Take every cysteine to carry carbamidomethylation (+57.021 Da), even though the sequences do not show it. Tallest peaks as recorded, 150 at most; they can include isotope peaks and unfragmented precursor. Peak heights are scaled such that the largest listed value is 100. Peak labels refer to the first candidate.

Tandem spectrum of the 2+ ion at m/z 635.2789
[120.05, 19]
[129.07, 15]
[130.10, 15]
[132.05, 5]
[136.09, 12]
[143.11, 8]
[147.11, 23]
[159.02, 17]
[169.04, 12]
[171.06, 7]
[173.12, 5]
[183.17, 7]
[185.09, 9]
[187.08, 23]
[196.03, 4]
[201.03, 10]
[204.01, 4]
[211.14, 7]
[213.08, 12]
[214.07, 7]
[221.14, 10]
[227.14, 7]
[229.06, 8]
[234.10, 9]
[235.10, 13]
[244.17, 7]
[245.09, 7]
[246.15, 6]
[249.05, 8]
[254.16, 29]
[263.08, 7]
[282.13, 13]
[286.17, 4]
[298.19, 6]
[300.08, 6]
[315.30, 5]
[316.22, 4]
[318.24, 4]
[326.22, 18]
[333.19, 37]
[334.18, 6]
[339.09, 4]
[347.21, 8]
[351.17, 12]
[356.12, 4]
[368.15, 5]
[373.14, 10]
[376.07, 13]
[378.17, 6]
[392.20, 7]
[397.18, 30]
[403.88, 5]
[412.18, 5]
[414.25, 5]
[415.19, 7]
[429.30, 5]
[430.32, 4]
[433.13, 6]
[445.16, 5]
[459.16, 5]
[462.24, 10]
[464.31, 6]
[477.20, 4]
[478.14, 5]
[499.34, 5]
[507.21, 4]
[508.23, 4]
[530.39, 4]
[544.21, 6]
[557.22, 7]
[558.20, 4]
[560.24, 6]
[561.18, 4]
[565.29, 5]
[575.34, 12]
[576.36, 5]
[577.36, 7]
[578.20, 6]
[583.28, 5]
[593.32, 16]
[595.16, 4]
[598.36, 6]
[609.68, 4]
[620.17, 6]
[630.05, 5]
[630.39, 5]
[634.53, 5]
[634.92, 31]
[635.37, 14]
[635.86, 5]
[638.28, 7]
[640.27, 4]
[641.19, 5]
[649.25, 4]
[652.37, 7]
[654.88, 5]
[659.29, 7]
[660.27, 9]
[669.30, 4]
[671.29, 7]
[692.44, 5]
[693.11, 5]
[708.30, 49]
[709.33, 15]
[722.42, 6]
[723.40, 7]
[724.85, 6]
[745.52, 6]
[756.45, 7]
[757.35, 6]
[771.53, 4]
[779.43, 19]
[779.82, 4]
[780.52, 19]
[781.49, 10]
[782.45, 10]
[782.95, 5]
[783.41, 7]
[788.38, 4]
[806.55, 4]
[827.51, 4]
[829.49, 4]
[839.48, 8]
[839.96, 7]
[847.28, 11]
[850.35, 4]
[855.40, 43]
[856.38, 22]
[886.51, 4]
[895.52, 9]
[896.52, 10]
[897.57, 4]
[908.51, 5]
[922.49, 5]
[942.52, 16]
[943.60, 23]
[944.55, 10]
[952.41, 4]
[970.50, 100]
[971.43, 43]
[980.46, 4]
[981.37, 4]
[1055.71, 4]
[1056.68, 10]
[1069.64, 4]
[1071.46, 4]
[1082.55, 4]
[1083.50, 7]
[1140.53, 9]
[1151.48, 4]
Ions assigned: 120.05: imm F; 129.07: y1-H2O; 147.11: y1; 169.04: b2-H2O; 187.08: b2; 282.13: b3-H2O; 300.08: b3; 333.19: y2; 397.18: b4-H2O; 415.19: b4; 464.31: y3; 544.21: b5-H2O; 575.34: y4-H2O; 576.36: y4-H2O 13C; 593.32: y4; 659.29: b6-H2O; 708.30: y5; 709.33: y5 13C; 788.38: b7-H2O; 855.40: y6; 856.38: y6 13C; 952.41: y7-H2O; 970.50: y7; 971.43: y7 13C; 1083.50: y8; 1140.53: y9
Call: EGIDFDEMWK
How sure: 99%
Modified residues: none
Formula: C57H80N12O19S
Intensity explained: 37%
Cleavages seen: 9 of 9
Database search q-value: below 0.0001

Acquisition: Species of origin: Nitrosopumilus maritimus SCM1. Sample conditions: strain: SCM1; material: whole cells; medium: trace metal clean medium with 1 mM ammonia. Proteins were cut into peptides with trypsin. The mass spectrometer used for acquisition was Orbitrap Fusion. Fragment tolerance: 0.5 m/z.